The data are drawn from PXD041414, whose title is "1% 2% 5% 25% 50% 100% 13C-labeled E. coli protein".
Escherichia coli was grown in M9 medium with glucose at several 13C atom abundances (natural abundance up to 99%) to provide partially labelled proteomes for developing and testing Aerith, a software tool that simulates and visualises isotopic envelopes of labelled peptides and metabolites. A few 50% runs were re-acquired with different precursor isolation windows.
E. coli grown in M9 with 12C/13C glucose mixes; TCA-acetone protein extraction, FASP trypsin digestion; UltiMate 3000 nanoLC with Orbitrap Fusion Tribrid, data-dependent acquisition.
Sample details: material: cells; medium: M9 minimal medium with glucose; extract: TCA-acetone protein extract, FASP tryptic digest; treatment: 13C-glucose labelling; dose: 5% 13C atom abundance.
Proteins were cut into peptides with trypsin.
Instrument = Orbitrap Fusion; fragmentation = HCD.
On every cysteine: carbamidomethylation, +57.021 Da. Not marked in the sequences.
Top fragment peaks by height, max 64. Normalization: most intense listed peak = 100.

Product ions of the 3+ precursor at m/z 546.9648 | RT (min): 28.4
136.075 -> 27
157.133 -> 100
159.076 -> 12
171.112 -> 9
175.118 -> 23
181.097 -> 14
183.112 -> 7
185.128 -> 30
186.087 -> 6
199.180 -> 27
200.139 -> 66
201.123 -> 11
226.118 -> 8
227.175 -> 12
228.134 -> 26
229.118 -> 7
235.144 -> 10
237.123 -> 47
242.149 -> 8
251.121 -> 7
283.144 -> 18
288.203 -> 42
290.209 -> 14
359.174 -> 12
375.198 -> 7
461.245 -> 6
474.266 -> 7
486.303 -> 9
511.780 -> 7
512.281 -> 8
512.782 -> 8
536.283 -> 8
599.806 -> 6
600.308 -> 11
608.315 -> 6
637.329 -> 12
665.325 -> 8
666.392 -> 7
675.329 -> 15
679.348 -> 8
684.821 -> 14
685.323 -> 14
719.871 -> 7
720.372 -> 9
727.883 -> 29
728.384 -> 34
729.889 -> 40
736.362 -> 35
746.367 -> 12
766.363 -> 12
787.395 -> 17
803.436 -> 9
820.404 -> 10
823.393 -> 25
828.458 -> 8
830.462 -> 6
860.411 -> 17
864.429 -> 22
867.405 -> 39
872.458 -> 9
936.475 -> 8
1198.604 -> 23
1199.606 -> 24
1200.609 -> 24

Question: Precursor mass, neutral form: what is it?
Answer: The value is 1637.873 Da, the product of (m/z − 1.00728) and 3.

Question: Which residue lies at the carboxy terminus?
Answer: Arginine (R).

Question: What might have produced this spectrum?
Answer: ALGAKPQINAEEEIR (0.99)

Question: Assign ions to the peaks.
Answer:
a2 157.133
y1 175.118
b2 185.128
b3 242.149
y2 288.203
b10-17^2+ 474.266
y10^2+ 599.806
b7 666.392
y5 675.329
y13^2+ 727.883
y13^2+ isotope 728.384
y6 746.367
y7 860.411
y10 1198.604
y10 isotope 1199.606
y10 2nd isotope 1200.609

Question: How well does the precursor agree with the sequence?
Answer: By calculation the m/z is 546.9652, which means an error of -0.7 ppm.

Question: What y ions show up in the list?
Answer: y1, y2, y5, y6, y7, y10 and y13.